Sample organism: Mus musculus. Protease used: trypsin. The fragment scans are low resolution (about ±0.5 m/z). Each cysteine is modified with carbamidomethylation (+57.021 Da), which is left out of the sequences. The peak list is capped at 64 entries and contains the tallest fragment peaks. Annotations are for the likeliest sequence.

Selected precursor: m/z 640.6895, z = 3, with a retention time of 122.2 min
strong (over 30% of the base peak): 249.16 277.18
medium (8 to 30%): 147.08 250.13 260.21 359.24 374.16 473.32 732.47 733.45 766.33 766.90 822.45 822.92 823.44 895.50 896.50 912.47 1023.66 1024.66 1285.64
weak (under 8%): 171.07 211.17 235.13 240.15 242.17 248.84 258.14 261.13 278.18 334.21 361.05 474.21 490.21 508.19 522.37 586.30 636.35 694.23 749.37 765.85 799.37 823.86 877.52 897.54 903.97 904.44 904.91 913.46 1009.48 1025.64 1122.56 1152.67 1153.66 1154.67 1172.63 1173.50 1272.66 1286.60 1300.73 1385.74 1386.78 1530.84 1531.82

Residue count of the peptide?
A total of 16 residues.

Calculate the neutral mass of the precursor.
1919.047 Da, where the mass equals 3 times (m/z − 1.00728).

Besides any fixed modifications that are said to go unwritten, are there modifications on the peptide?
No modifications to list.

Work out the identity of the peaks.
- y1 +K, 147.08
- y2 +L, 260.21
- y3 +V, 359.24
- y4 +Y, 522.37
- y6 +PL, 732.47
- y7 +Y, 895.50
- y8 +K, 1023.66
- y9 +E, 1152.67
- y13, 1530.84
- y13(2+), 766.33
- y14(2+) +I, 822.92
- y15(2+) +Y, 904.44
- b2 +IY, 277.18
- b11, 1285.64
- y2-H2O, 242.17
- y7-H2O, 877.52
- a2, 249.16
- y6 isotope, 733.45
- y9 isotope, 1153.66
- b11 isotope, 1286.60
- y13 isotope, 1531.82

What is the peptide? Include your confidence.
IYIGSSFEKYPLYVLK 99%

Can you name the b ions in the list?
b2 and b11.

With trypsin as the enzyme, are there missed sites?
1 (after K9).

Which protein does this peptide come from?
Carboxypeptidase B2 (Cpb2, Q9JHH6), residues 146 to 161.

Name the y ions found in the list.
y1, y2, y3, y4, y6, y7, y8, y9, y13, y14 and y15.